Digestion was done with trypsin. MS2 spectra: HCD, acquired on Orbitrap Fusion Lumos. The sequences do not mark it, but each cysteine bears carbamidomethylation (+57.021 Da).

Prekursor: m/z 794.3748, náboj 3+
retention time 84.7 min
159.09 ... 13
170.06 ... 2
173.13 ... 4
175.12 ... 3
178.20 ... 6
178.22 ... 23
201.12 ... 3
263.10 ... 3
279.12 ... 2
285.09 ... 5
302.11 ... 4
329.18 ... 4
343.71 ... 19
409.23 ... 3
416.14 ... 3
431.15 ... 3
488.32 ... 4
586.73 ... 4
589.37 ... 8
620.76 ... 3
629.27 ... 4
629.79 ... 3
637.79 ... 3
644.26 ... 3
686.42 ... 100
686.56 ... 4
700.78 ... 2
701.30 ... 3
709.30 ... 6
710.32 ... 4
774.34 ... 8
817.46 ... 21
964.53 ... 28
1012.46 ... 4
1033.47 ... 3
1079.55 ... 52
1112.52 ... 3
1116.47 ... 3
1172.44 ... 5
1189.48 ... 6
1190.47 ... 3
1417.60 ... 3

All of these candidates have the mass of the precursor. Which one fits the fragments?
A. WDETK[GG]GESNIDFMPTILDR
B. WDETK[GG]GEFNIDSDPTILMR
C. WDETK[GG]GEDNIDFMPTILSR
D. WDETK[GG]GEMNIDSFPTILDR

It is C, WDETK[GG]GEDNIDFMPTILSR. Matched ions (b and y): 5 for A, 4 for B, 15 for C and 4 for D.

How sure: 99%
Marked peaks:
159.09 → immonium W
173.13 → internal LS-CO
175.12 → y1
201.12 → internal LS
263.10 → internal DF
279.12 → internal FM
302.11 → b2
343.71 → y6++
409.23 → y7++
416.14 → internal GEDN
431.15 → b3
488.32 → y4
586.73 → b9-NH3++
589.37 → y5
686.42 → y6
700.78 → b11-NH3++
709.30 → b11++
774.34 → b5
817.46 → y7
964.53 → y8
1079.55 → y9
1172.44 → b9-NH3
1189.48 → b9
1417.60 → b11